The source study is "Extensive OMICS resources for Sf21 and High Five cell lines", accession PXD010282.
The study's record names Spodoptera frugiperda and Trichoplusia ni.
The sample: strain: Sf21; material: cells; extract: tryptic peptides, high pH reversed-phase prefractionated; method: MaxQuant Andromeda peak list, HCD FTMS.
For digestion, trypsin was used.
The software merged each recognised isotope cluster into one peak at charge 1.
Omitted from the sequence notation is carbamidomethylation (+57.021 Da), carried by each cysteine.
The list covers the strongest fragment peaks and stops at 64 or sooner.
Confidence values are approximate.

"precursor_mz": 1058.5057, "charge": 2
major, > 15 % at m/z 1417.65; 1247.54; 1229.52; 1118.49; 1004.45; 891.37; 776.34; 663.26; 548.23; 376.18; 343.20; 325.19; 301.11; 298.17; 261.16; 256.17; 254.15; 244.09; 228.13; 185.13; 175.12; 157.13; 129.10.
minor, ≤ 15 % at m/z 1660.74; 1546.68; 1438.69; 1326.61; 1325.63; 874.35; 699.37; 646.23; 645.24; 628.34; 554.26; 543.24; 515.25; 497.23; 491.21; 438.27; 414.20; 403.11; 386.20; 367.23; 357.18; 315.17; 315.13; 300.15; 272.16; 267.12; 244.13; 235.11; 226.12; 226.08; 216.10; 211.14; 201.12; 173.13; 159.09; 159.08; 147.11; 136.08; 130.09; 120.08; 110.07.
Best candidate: AIASINEGIENIDLN[Deamidated]GDDNK, probability 99%
Modified residues: deamidation on N15 | Monoisotopic mass: 2114.9968 Da | Mass error: +0.0 ppm | Explained intensity: 85% | Backbone bonds with an ion: 17 of 19 | Measured neutral mass: 2114.997 Da | Residues the ladder does not order: A1-I2, G8-I9
Fragment assignments: 129.10 y1-H2O; 130.09 y1-NH3; 147.11 y1; 157.13 a2; 159.08 int AS; 173.13 int SI-CO; 185.13 b2; 201.12 int SI; 216.10 int NE-CO; 226.08 int NE-H2O; 228.13 int IN; 244.09 int NE; 244.13 y2-NH3; 254.15 int IAS-H2O; 256.17 b3; 261.16 y2; 272.16 int IAS; 300.15 int EGI; 301.11 int NEG; 315.17 int SIN; 325.19 b4-H2O; 343.20 b4; 357.18 int INE; 376.18 y3; 386.20 int ASIN; 403.11 int N[Deamidated]GDD; 414.20 int INEG; 438.27 b5-H2O; 491.21 y4; 548.23 y5; 645.24 y6-H2O; 646.23 y6-NH3; 663.26 y6; 776.34 y7; 874.35 y8-NH3; 891.37 y8; 1004.45 y9; 1118.49 y10; 1229.52 y11-H2O; 1247.54 y11; 1417.65 y13; 1546.68 y14; 1660.74 y15